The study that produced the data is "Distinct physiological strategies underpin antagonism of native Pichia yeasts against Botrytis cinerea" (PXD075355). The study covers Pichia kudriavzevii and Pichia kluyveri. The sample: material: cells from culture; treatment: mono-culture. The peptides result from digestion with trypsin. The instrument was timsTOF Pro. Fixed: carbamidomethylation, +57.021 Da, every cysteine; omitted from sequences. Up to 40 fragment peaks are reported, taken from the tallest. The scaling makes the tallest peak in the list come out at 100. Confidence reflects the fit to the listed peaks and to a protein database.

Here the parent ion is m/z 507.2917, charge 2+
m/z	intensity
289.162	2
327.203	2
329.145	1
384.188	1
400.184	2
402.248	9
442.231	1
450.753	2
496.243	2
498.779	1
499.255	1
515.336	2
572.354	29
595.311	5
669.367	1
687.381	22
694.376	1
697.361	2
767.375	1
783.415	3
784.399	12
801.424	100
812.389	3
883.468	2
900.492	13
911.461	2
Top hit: LVNDGIINR
P(correct): 0.99
Alternative assignments: none found
Modifications: none
Calculated mass: 1012.5665 Da
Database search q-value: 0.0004
Measured neutral mass: 1012.569 Da
Order taken from the database: N8-R9
Ion assignments:
- y2, 289.162
- b3, 327.203
- internal VND, 329.145
- internal NDGI, 400.184
- y3, 402.248
- b4, 442.231
- y8++, 450.753
- parent-NH3++, 498.779
- b5, 499.255
- y4, 515.336
- y5, 572.354
- b6-NH3, 595.311
- y6-H2O, 669.367
- y6, 687.381
- y7-H2O, 783.415
- y7-NH3, 784.399
- y7, 801.424
- y8-NH3, 883.468
- y8, 900.492